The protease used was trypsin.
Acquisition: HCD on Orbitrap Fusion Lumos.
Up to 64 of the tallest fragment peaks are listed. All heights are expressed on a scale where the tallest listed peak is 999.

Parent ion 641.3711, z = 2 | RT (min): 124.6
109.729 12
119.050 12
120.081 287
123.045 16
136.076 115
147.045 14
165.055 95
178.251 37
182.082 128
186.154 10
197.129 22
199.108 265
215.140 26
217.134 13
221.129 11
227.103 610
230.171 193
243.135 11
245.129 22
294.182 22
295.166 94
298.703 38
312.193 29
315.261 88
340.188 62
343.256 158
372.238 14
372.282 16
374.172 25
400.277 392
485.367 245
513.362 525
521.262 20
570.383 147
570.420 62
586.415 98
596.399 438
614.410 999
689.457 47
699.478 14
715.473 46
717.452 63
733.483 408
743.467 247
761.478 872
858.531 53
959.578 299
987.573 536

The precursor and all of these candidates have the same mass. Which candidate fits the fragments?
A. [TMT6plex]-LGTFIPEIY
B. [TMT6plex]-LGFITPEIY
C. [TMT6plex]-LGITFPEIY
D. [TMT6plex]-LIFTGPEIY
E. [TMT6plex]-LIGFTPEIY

C; [TMT6plex]-LGITFPEIY. b and y ion matches: 8 for A, 8 for B, 10 for C, 7 for D and 8 for E.

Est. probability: 99%
Explained peaks: imm. F at 120.081; imm. Y at 136.076; y1 at 182.082; internal IT-H2O at 197.129; internal PE-CO at 199.108; internal IT at 215.140; internal FP-CO at 217.134; internal PE at 227.103; tag ion at 230.171; internal EI at 243.135; internal FP at 245.129; y2 at 295.166; a1 at 315.261; internal PEI at 340.188; b1 at 343.256; a2 at 372.282; internal FPE at 374.172; b2 at 400.277; a3 at 485.367; b3 at 513.362; y4 at 521.262; a4 at 586.415; b4-H2O at 596.399; b4 at 614.410; a5 at 733.483; b5-H2O at 743.467; b5 at 761.478; b6 at 858.531; a7 at 959.578; b7 at 987.573